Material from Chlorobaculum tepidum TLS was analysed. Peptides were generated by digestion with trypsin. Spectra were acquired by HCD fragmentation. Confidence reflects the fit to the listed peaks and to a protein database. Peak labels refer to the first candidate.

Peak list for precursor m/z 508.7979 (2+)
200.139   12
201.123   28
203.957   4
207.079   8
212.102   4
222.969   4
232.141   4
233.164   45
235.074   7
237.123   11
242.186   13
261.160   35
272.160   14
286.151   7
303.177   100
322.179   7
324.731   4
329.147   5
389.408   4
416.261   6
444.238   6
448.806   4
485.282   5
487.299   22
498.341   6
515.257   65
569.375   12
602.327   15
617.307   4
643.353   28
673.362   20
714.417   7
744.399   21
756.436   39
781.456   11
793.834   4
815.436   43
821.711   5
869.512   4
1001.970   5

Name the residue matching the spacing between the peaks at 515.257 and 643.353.
Between the peaks lies a gap of 128.096, matching lysine (K), for which the residue mass is 128.095.

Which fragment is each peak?
303.177 is y2 | 515.257 is y4 | 233.164 is a2 | 756.436 is y6 | 261.160 is b2 | 643.353 is y5 | 242.186 is int LK | 286.151 is y2-NH3 | 714.417 is b6 | 322.179 is y5^2+ | 869.512 is y7

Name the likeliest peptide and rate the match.
FLLKPDQR (0.99)
Likely also present: SLAAADAIAGR/2 at m/z 508.28, with 201.123 is b2 | 232.141 is y2 | 272.160 is b3 | 416.261 is y4 | 487.299 is y5 | 602.327 is y6 | 673.362 is y7 | 744.399 is y8 | 815.436 is y9